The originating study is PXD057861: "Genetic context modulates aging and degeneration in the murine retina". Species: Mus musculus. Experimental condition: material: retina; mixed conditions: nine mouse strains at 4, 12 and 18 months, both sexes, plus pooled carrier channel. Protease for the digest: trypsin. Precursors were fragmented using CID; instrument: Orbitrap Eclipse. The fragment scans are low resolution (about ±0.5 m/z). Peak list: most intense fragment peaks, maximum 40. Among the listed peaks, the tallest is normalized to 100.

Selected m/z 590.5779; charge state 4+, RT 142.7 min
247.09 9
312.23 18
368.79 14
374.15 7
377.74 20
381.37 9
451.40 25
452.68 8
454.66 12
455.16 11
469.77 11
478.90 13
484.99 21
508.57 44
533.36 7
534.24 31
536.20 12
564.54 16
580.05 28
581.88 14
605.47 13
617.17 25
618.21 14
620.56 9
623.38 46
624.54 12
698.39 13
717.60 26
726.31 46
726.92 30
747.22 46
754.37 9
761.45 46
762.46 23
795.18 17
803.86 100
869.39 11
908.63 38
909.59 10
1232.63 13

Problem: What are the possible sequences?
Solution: (+304.21)-LDLDFPNLPYLMDGK(+304.21)
Posterior probability: 0.99
Close rivals: none

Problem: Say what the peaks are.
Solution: 803.86: b11²⁺ | 761.45: b4 | 623.38: y3 | 747.22: b10²⁺ | 726.31: y10²⁺ | 508.57: y2 | 908.63: b5 | 717.60: y10-H2O²⁺ | 451.40: y1 | 617.17: b8²⁺ | 762.46: b4 M+1 | 377.74: y4²⁺ | 312.23: y3²⁺ | 564.54: y7²⁺ | 1232.63: b8 | 605.47: y3-H2O | 624.54: y3 M+1 | 869.39: b12²⁺ | 909.59: b5 M+1 | 381.37: b4²⁺ | 754.37: y4 | 533.36: b2